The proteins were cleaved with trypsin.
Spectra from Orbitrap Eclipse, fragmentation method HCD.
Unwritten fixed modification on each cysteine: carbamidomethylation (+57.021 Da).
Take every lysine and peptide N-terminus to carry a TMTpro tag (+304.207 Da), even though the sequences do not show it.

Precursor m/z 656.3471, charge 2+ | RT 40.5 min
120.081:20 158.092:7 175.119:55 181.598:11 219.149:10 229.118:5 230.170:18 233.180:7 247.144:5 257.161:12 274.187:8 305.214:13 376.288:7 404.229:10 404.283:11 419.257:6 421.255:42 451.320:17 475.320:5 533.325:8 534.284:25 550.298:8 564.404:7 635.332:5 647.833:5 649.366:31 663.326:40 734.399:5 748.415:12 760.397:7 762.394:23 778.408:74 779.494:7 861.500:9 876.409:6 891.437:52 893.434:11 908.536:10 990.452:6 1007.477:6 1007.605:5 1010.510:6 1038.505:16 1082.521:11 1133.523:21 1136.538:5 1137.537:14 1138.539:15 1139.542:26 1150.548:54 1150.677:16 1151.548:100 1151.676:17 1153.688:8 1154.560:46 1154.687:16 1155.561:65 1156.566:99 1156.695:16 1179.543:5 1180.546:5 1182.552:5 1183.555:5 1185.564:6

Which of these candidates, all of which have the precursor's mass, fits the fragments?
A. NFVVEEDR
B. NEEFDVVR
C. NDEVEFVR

NDEVEFVR, option C.

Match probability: 99%
Labelled peaks: Imm-F = 120.081 | y1-NH3 = 158.092 | y1 = 175.119 | y2-NH3 = 257.161 | y2 = 274.187 | whole tag = 305.214 | y3-NH3 = 404.229 | b1 = 419.257 | y3 = 421.255 | b2 = 534.284 | y4 = 550.298 | a3 = 635.332 | precursor-NH3²⁺ = 647.833 | y5 = 649.366 | b3 = 663.326 | a4 = 734.399 | y6-H2O = 760.397 | b4 = 762.394 | y6 = 778.408 | y7-NH3 = 876.409 | b5 = 891.437 | y7 = 893.434 | a6 = 1010.510 | b6 = 1038.505